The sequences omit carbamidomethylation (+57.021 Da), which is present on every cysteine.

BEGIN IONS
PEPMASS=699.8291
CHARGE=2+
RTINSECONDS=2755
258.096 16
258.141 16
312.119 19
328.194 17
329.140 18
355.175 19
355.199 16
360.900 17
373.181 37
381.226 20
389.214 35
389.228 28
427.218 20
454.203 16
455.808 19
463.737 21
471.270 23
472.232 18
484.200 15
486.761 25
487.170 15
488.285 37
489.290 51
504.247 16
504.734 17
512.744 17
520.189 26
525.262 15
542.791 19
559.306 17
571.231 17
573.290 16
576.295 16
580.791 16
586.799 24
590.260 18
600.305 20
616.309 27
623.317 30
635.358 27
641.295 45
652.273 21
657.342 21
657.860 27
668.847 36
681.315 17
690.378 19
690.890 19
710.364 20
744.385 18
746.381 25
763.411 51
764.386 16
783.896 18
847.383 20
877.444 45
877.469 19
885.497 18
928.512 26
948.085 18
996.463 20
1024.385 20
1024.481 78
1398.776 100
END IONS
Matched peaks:
mz,ion
389.21,y(3) +NQK
488.29,y(4) +V
635.36,y(5) +F
763.41,y(6) +Q
877.44,y(7) +N
1024.48,y(8) +M(ox)
512.74,y(8)^2+
258.14,y(2)-NH3
746.38,y(6)-NH3
First choice: TCLM(ox)NQFVNQK
Posterior probability: 0.99
Modifications: oxidation on M4
Formula: C58H95N17O19S2
Theoretical neutral mass: 1397.6432 Da
Matched intensity: 21%
Source protein: Ypt/Rab-type GTPase ypt71 (ypt71, Q9HDY0)
Protein positions: 22-32
Species: Schizosaccharomyces pombe
Residues whose order the peaks leave open: T1-L3, N9-K11

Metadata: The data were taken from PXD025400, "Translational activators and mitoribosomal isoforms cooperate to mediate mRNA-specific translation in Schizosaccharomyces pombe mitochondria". The biological material was derived from Schizosaccharomyces pombe 927. The sample: material: mitochondria; extract: anti-cMyc immunoprecipitate. Protein digestion was performed with trypsin. These spectra were measured on timsTOF Pro.